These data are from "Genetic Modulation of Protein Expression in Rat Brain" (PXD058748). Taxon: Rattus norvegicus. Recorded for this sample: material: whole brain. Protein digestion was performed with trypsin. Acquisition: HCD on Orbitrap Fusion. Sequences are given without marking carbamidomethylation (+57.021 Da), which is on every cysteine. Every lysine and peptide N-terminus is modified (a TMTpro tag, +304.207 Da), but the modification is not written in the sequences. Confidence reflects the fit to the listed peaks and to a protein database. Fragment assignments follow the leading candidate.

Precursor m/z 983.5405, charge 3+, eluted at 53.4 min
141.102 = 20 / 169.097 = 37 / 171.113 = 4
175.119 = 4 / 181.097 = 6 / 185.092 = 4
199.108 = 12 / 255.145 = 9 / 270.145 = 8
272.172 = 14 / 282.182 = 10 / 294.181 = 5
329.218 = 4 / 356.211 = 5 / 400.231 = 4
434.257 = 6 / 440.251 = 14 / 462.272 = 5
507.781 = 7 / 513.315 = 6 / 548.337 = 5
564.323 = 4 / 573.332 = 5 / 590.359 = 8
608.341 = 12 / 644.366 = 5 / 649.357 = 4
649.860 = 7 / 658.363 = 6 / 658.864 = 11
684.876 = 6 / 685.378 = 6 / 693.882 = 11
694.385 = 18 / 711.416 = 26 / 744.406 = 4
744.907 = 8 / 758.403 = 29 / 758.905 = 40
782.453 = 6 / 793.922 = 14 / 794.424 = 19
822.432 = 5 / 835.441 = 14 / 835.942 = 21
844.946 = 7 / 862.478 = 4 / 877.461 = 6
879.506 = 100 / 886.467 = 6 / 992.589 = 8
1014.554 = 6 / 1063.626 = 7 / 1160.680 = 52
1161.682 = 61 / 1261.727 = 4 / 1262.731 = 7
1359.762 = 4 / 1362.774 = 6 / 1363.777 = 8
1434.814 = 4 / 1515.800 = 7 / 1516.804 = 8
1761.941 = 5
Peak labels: {"175.119": "y1", "272.172": "y2", "400.231": "y3", "513.315": "y4", "711.416": "y6", "356.211": "y6^2", "782.453": "y7", "879.506": "y8", "992.589": "y9", "1063.626": "y10", "1160.680": "y11", "1261.727": "y12", "1362.774": "y13", "434.257": "b1", "590.359": "b2", "1014.554": "b6", "507.781": "b6^2", "564.323": "b7^2", "658.363": "b9^2", "693.882": "b10^2", "1515.800": "b11", "758.403": "b11^2", "793.922": "b12^2", "255.145": "y2-NH3", "694.385": "y6-NH3", "862.478": "y8-NH3", "573.332": "b2-NH3", "649.357": "b9-H2O^2", "684.876": "b10-H2O^2", "835.441": "b13-H2O^2", "141.102": "internal-PA-CO", "169.097": "internal-PA", "171.113": "internal-PT-CO", "181.097": "internal-PT-H2O", "199.108": "internal-PT", "270.145": "internal-TPA", "282.182": "internal-PAL", "440.251": "internal-PTLQ", "608.341": "internal-PAPTLQ", "685.378": "b10-H2O^2 M+1", "758.905": "b11^2 M+1", "794.424": "b12^2 M+1", "835.942": "b13-H2O^2 M+1", "1161.682": "y11 M+1", "1363.777": "y13 M+1", "1516.804": "b11 M+1"}
Rank 1: ERPPTELSTAEATTPALPAPTLQPR 0.99
Chemical formula: C123[13C]7H215N33[15N]2O42 | Protein match: Muscarinic acetylcholine receptor M4 (Chrm4, P08485) | Organism: Rattus norvegicus